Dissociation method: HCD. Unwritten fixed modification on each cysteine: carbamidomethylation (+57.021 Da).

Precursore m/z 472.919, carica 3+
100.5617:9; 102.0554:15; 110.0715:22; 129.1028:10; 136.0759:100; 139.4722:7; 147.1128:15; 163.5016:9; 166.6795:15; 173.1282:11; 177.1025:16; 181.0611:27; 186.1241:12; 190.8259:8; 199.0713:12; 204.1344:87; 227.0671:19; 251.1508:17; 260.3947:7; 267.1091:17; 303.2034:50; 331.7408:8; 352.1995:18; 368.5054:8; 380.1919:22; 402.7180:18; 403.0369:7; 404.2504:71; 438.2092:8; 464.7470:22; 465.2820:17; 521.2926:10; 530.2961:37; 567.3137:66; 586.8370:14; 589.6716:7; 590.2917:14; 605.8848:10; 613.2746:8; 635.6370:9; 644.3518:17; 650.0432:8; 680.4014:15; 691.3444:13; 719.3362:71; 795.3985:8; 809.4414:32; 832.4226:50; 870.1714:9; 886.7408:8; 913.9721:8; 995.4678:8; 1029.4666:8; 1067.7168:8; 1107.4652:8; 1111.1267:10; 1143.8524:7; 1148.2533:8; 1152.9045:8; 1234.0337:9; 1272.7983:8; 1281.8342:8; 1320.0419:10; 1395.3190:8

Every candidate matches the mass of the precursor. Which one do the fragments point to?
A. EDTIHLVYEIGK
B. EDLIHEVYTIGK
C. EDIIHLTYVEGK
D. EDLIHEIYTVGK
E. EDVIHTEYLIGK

Option D. Matched b and y ion counts: 4 for A, 7 for B, 6 for C, 10 for D and 4 for E.

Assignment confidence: almost certain, 99%
Identified fragments: 102.06 = a1 | 110.07 = immonium H | 129.10 = y1-H2O | 136.08 = immonium Y | 147.11 = y1 | 186.12 = y2-H2O | 204.13 = y2 | 227.07 = b2-H2O | 251.15 = IH internal | 267.11 = HE internal | 303.20 = y3 | 380.19 = IHE internal | 404.25 = y4 | 464.75 = y8-H2O^2 | 521.29 = y9-H2O^2 | 530.30 = y9^2 | 567.31 = y5 | 586.84 = y10^2 | 590.29 = b5-H2O | 644.35 = y11^2 | 680.40 = y6 | 719.34 = b6-H2O | 809.44 = y7 | 832.42 = b7-H2O